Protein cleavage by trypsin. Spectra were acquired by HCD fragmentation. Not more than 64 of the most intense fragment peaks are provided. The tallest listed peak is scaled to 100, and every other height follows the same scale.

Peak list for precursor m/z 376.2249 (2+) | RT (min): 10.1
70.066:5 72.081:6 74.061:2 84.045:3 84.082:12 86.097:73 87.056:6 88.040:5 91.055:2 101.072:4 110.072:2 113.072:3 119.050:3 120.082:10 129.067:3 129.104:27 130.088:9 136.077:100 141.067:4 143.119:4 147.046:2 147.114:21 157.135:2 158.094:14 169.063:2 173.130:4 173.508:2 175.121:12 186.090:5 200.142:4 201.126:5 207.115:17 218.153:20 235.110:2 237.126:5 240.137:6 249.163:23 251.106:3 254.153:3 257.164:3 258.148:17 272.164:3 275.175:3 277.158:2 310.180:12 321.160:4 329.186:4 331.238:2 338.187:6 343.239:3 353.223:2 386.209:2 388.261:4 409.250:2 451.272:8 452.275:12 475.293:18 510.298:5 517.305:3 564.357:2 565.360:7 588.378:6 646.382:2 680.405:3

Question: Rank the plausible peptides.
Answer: YLSGIAK
Match confidence: near certain

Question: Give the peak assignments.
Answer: 84.082 -> K-NH3 immonium; 86.097 -> L/I immonium; 129.104 -> y1-H2O; 130.088 -> y1-NH3; 136.077 -> Y immonium; 147.114 -> y1; 200.142 -> y2-H2O; 201.126 -> y2-NH3; 218.153 -> y2; 240.137 -> internal-LSG-H2O; 249.163 -> a2; 258.148 -> internal-LSG; 277.158 -> b2; 329.186 -> internal-SGIA; 331.238 -> y3; 388.261 -> y4; 475.293 -> y5; 588.378 -> y6

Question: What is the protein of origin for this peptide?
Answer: Acid phosphatase PHO12 (PHO12, P38693), residues 234 to 240; it is shared, with other genes numbering 1.